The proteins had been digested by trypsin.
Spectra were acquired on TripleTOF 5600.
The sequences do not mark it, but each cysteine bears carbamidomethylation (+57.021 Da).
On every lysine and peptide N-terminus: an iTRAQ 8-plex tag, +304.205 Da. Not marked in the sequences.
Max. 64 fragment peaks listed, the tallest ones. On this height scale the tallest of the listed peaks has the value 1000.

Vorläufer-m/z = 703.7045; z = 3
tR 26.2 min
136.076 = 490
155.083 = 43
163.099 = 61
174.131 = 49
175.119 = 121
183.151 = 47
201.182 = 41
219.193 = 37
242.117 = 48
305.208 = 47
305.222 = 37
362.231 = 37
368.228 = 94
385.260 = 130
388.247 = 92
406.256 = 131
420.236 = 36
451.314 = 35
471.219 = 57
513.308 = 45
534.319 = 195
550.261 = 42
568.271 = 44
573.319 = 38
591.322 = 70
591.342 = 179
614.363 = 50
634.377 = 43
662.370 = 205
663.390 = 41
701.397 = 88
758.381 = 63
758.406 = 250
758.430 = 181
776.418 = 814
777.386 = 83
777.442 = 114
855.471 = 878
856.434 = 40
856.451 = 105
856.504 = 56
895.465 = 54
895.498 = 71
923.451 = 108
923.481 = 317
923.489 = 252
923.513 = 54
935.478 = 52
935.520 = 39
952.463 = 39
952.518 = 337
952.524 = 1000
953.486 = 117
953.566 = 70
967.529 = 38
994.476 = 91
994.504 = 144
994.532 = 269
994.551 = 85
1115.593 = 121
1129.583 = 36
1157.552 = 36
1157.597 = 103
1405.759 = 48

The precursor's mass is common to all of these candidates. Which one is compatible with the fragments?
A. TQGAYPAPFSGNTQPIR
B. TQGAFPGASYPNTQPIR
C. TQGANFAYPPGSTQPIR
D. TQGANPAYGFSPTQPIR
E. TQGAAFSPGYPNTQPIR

The answer is C. Matching the b and y ions to the spectrum gives 8 for A, 8 for B, 17 for C, 9 for D and 9 for E.

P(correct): 99%
Ions assigned: {"175.119": "y1 +R", "385.260": "y3 +PI", "513.308": "y4 +Q", "614.363": "y5 +T", "701.397": "y6 +S", "758.406": "y7 +G", "855.471": "y8 +P", "952.524": "y9 +P", "1115.593": "y10 +Y", "406.256": "b1 +T", "534.319": "b2 +Q", "591.342": "b3 +G", "662.370": "b4 +A", "776.418": "b5 +N", "923.489": "b6 +F", "994.532": "b7 +A", "1157.597": "b8 +Y", "368.228": "y3-NH3", "935.478": "y9-NH3", "573.319": "b3-H2O", "895.498": "a6", "155.083": "internal PG", "471.219": "internal PGSTQ", "568.271": "internal PPGSTQ", "136.076": "Y immonium"}